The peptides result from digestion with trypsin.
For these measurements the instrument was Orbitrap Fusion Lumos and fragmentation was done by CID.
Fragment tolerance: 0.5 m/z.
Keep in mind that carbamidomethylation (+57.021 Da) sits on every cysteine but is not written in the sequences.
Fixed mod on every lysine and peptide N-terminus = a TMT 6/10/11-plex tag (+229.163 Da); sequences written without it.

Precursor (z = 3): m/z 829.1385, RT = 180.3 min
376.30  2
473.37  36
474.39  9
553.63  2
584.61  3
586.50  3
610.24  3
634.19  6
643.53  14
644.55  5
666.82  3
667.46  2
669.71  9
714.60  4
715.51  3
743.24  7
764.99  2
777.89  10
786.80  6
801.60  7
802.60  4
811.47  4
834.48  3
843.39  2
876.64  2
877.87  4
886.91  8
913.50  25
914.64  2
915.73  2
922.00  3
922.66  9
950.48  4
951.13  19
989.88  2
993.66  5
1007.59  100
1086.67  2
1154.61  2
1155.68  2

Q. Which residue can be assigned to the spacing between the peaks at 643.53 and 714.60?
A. Difference 71.07, in line with alanine (A) (residue mass 71.04).

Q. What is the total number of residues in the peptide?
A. 20 residues in total.

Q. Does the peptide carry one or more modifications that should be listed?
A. None.

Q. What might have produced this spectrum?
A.
#1 NNPLYHAGAVAFSISAGIPK (secure, 99%)

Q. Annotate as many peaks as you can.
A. {"473.37": "y2", "474.39": "y2+i", "584.61": "b9^2", "586.50": "y3", "643.53": "y4", "644.55": "y4+i", "669.71": "b11^2", "714.60": "y5", "743.24": "b12^2", "777.89": "b13-H2O^2 or b13-NH3^2", "801.60": "y6", "802.60": "y6+i", "922.00": "b16^2"}

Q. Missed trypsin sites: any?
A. None.

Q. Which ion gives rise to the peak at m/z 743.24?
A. m/z: 743.24 | Ion: b12^2 | Description: the first 12 residues (NNPLYHAGAVAF), charge 2+